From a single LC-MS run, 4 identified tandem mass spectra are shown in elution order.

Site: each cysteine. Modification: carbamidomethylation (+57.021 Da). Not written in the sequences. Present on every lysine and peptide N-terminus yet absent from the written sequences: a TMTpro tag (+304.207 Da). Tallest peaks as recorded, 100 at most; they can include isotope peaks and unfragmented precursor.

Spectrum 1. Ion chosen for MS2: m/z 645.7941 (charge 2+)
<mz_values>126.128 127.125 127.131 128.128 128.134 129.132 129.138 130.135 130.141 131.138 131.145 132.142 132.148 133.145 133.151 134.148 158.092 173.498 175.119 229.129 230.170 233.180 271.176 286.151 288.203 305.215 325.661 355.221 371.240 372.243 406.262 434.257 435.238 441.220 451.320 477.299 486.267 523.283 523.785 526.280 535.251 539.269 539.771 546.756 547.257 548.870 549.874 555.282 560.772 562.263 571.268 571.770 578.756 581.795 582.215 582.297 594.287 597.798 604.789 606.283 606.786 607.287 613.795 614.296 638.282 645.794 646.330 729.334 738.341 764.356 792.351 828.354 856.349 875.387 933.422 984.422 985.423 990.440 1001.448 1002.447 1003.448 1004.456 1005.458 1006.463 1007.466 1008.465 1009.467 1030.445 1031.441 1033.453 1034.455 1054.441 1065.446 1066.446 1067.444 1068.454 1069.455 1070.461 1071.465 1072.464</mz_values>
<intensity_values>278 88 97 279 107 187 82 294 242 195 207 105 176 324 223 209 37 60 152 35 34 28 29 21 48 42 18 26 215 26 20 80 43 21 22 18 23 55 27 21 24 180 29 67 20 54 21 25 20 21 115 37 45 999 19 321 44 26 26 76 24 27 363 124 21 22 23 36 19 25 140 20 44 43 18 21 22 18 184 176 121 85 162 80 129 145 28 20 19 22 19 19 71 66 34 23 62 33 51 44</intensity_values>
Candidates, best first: {"ECM[Oxidation]DM[Oxidation]LR": "highly likely, 90%"}
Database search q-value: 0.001 | Order not fixed by the main ion series: M3-D4
Annotation: 175.119 y1+, 288.203 y2+, 435.238 y3+, 434.257 b1+, 594.287 b2+, 856.349 b4+, 158.092 y1-NH3+, 271.176 y2-NH3+, 371.240 y3-CH4SO+, 486.267 y4-CH4SO+, 792.351 b4-CH4SO+, 406.262 a1+, 828.354 a4+, 613.795 precursor-CH4SO++, 645.794 precursor++, 305.215 whole tag, 126.128 reporter ion, 127.125 reporter ion, 127.131 reporter ion, 128.128 reporter ion, 128.134 reporter ion, 129.132 reporter ion, 129.138 reporter ion, 130.135 reporter ion, 130.141 reporter ion, 131.138 reporter ion, 131.145 reporter ion, 132.142 reporter ion, 132.148 reporter ion, 133.145 reporter ion, 133.151 reporter ion, 134.148 reporter ion, 372.243 y3-CH4SO+ isotope, 614.296 precursor-CH4SO++ isotope

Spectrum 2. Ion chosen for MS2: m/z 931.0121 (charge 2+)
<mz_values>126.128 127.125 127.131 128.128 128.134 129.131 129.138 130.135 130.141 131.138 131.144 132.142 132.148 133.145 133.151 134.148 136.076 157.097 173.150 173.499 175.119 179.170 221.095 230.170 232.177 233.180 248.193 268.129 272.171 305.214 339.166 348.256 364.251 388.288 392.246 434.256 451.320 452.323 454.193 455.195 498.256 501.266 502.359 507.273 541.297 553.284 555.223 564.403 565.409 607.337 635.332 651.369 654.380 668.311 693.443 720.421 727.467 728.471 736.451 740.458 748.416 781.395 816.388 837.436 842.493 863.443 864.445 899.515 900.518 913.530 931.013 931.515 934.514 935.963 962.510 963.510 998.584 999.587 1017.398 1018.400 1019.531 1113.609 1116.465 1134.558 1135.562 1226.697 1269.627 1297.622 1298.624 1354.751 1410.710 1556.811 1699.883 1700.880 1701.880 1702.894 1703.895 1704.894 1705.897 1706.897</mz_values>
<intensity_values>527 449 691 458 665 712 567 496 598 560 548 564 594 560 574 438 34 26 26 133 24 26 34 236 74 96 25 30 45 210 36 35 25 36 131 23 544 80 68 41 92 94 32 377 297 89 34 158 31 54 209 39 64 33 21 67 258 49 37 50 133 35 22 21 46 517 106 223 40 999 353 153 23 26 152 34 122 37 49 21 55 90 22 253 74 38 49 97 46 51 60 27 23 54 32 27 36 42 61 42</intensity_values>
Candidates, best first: {"SDQLDVGDYIK": "almost certain, 99%"}
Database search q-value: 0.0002 | Order not fixed by the main ion series: none
Annotation: 451.320 y1+, 564.403 y2+, 727.467 y3+, 842.493 y4+, 899.515 y5+, 998.584 y6+, 1113.609 y7+, 1226.697 y8+, 1354.751 y9+, 392.246 b1+, 507.273 b2+, 635.332 b3+, 748.416 b4+, 863.443 b5+, 962.510 b6+, 1019.531 b7+, 1134.558 b8+, 1297.622 b9+, 1410.710 b10+, 364.251 a1+, 607.337 a3+, 720.421 a4+, 934.514 a6+, 1269.627 a9+, 931.013 precursor++, 157.097 VG internal, 136.076 Imm-Y, 305.214 whole tag, 126.128 reporter ion, 127.125 reporter ion, 127.131 reporter ion, 128.128 reporter ion, 128.134 reporter ion, 129.131 reporter ion, 129.138 reporter ion, 130.135 reporter ion, 130.141 reporter ion, 131.138 reporter ion, 131.144 reporter ion, 132.142 reporter ion, 132.148 reporter ion, 133.145 reporter ion, 133.151 reporter ion, 134.148 reporter ion, 452.323 y1+ isotope, 565.409 y2+ isotope, 728.471 y3+ isotope, 864.445 b5+ isotope, 900.518 y5+ isotope, 931.515 precursor++ isotope, 963.510 b6+ isotope, 999.587 y6+ isotope, 1135.562 b8+ isotope, 1298.624 b9+ isotope

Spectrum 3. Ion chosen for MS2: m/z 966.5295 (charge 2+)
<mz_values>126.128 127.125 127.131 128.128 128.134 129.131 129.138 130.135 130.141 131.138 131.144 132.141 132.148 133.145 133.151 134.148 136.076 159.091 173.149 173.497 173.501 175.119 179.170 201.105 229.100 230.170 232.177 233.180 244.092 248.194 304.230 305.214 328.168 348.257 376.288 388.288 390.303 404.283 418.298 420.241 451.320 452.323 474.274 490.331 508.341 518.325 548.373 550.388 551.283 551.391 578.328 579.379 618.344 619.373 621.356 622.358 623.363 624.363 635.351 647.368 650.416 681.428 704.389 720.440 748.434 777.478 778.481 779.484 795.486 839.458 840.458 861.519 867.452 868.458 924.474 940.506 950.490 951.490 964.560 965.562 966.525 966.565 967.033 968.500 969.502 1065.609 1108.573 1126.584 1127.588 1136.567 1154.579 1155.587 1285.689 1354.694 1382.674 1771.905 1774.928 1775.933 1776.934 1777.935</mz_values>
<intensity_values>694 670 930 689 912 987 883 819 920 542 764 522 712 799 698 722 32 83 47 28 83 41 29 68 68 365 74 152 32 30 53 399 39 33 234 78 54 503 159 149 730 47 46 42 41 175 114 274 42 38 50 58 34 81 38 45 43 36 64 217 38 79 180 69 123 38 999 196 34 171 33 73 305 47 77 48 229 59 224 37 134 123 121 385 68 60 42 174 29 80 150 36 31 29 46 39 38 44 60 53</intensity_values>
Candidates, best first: {"VNEGYTWPMVK": "almost certain, 99%"}
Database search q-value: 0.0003 | Order not fixed by the main ion series: none
Annotation: 451.320 y1+, 550.388 y2+, 681.428 y3+, 778.481 y4+, 964.560 y5+, 1065.609 y6+, 1285.689 y8+, 404.283 b1+, 518.325 b2+, 647.368 b3+, 704.389 b4+, 867.452 b5+, 968.500 b6+, 1154.579 b7+, 1382.674 b9+, 474.274 y5-NH3++, 950.490 b6-H2O+, 1136.567 b7-H2O+, 376.288 a1+, 490.331 a2+, 619.373 a3+, 839.458 a5+, 940.506 a6+, 1126.584 a7+, 966.525 precursor++, 201.105 PM-CO internal, 229.100 PM internal, 244.092 NE internal, 328.168 PMV internal, 136.076 Imm-Y, 159.091 Imm-W, 305.214 whole tag, 126.128 reporter ion, 127.125 reporter ion, 127.131 reporter ion, 128.128 reporter ion, 128.134 reporter ion, 129.131 reporter ion, 129.138 reporter ion, 130.135 reporter ion, 130.141 reporter ion, 131.138 reporter ion, 131.144 reporter ion, 132.141 reporter ion, 132.148 reporter ion, 133.145 reporter ion, 133.151 reporter ion, 134.148 reporter ion, 452.323 y1+ isotope, 551.391 y2+ isotope, 779.484 y4+ isotope, 840.458 a5+ isotope, 868.458 b5+ isotope, 951.490 b6-H2O+ isotope, 965.562 y5+ isotope, 967.033 precursor++ isotope, 969.502 b6+ isotope, 1127.588 a7+ isotope, 1155.587 b7+ isotope

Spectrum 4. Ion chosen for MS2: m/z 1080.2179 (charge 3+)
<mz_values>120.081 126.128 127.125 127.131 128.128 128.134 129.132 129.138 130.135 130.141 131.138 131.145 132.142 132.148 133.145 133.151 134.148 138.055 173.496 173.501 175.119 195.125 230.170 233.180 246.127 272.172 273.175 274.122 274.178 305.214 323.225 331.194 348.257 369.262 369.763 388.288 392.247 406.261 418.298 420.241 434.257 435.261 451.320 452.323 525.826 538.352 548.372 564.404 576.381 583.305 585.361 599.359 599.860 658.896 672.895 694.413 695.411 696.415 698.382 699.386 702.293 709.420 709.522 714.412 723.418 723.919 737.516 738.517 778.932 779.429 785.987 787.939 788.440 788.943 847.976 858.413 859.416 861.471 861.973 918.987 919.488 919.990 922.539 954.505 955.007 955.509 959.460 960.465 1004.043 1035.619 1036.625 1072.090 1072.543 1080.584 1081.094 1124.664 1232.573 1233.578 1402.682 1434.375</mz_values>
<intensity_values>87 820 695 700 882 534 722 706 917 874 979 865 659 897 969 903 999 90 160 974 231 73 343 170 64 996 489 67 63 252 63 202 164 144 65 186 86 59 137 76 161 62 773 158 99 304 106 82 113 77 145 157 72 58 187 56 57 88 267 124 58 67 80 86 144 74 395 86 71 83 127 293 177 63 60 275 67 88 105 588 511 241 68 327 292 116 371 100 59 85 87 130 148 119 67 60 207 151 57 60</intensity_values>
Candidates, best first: {"KPESFFTEFDAVCLTCCSK": "almost certain, 99%"}
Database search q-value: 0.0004 | Order not fixed by the main ion series: P2-S4
Annotation: 451.320 y1+, 538.352 y2+, 698.382 y3+, 858.413 y4+, 959.460 y5+, 1072.543 y6+, 1232.573 y7+, 1402.682 y9+, 737.516 b1+, 369.262 b1++, 525.826 b4++, 599.359 b5++, 672.895 b6++, 723.418 b7++, 787.939 b8++, 861.471 b9++, 918.987 b10++, 954.505 b11++, 1004.043 b12++, 714.412 b7-H2O++, 778.932 b8-H2O++, 779.429 b8-NH3++, 709.522 a1+, 246.127 CL-CO internal, 274.122 CL internal, 120.081 Imm-F, 305.214 whole tag, 126.128 reporter ion, 127.125 reporter ion, 127.131 reporter ion, 128.128 reporter ion, 128.134 reporter ion, 129.132 reporter ion, 129.138 reporter ion, 130.135 reporter ion, 130.141 reporter ion, 131.138 reporter ion, 131.145 reporter ion, 132.142 reporter ion, 132.148 reporter ion, 133.145 reporter ion, 133.151 reporter ion, 134.148 reporter ion, 369.763 b1++ isotope, 452.323 y1+ isotope, 599.860 b5++ isotope, 699.386 y3+ isotope, 723.919 b7++ isotope, 738.517 b1+ isotope, 788.440 b8++ isotope, 788.943 b8++ 2nd isotope, 859.416 y4+ isotope, 861.973 b9++ isotope, 919.488 b10++ isotope, 919.990 b10++ 2nd isotope, 955.007 b11++ isotope, 955.509 b11++ 2nd isotope, 960.465 y5+ isotope, 1233.578 y7+ isotope

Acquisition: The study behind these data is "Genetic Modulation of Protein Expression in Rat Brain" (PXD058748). Organism: Rattus norvegicus. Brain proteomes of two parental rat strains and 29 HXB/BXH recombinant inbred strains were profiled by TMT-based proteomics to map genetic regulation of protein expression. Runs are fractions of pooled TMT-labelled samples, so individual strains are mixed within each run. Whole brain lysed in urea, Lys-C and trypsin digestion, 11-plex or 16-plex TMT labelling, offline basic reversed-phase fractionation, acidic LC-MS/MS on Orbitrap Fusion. The sample: material: whole brain. Cleavage enzyme: trypsin. The measurements used Orbitrap Fusion as the mass spectrometer and HCD for fragmentation.